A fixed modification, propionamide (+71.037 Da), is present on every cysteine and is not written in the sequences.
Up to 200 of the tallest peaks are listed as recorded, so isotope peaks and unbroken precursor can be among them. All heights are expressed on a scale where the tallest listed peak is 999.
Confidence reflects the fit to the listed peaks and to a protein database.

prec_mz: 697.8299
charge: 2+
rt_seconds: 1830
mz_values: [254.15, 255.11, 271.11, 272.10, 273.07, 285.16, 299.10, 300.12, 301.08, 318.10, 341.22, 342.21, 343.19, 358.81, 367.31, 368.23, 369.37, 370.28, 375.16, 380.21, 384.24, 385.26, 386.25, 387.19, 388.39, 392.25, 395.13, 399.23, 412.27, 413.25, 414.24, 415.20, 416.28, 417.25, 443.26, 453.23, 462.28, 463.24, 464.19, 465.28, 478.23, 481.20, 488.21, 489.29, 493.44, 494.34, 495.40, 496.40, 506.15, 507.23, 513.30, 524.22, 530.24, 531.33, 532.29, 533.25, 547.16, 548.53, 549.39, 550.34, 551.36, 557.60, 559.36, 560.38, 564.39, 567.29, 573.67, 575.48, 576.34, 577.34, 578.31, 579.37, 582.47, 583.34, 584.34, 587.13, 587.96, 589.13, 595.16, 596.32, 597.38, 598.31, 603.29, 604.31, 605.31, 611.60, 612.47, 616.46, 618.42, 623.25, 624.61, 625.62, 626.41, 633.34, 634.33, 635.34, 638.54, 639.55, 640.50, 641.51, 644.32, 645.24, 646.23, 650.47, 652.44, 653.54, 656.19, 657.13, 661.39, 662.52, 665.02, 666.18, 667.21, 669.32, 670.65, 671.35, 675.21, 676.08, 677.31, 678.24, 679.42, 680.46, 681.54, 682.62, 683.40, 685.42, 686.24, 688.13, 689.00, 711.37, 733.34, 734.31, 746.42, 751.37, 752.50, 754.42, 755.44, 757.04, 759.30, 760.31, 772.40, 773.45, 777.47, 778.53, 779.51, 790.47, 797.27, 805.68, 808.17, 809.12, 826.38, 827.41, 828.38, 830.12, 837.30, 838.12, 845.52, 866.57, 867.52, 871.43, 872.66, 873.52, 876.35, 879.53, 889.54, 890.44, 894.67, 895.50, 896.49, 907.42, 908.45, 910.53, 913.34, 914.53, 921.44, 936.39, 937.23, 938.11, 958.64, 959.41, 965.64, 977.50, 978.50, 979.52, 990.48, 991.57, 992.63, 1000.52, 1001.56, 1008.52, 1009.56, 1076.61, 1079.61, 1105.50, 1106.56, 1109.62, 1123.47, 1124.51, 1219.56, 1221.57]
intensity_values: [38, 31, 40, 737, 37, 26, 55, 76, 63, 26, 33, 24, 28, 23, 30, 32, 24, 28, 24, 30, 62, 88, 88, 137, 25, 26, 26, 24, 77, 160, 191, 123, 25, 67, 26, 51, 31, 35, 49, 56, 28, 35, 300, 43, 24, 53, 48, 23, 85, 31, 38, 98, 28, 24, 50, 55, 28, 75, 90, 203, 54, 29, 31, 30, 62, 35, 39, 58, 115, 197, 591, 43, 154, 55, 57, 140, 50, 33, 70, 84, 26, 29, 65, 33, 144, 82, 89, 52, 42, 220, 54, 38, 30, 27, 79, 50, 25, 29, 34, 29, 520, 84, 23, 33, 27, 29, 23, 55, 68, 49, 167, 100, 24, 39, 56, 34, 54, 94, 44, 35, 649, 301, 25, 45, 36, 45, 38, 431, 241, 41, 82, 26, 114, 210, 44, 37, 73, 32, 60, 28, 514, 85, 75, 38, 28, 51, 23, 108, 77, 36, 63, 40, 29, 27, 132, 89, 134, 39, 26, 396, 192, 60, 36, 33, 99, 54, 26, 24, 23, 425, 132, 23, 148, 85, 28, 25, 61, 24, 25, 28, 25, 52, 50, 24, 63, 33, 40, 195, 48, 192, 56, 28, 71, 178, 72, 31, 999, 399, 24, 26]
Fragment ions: 272.10 -> y2 +PR | 387.19 -> y3 +D | 488.21 -> y4 +T | 644.32 -> y6 +GV | 772.40 -> y7 +Q | 871.43 -> y8 +V | 1000.52 -> y9 +E | 582.47 -> y10^2 +Y | 395.13 -> b4 | 524.22 -> b5 +E | 623.25 -> b6 +V | 751.37 -> b7 +Q | 907.42 -> b9 +GV | 1008.52 -> b10 +T | 1123.47 -> b11 +D | 754.42 -> y7-H2O | 506.15 -> b5-H2O | 605.31 -> b6-H2O | 733.34 -> b7-H2O | 990.48 -> b10-H2O | 1105.50 -> b11-H2O | 388.39 -> y3 isotope | 489.29 -> y4 isotope | 507.23 -> b5-H2O isotope | 645.24 -> y6 isotope | 752.50 -> b7 isotope | 773.45 -> y7 isotope | 908.45 -> b9 isotope | 991.57 -> b10-H2O isotope | 1001.56 -> y9 isotope | 1009.56 -> b10 isotope | 1106.56 -> b11-H2O isotope | 1124.51 -> b11 isotope
Top candidate: SGSYEVQGVTDPR
Match confidence: near certain, 99%
Could also be: none
Modifications: none
Share of listed intensity explained: 39%
Bond coverage: 8 of 12
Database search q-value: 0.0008

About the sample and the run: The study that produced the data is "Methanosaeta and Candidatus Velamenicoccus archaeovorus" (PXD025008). The protein sample was treated with trypsin for digestion. Fragmentation was carried out by CID, with LTQ Orbitrap Velos as the instrument. Low-resolution MS/MS; allow 0.5 m/z on fragment masses.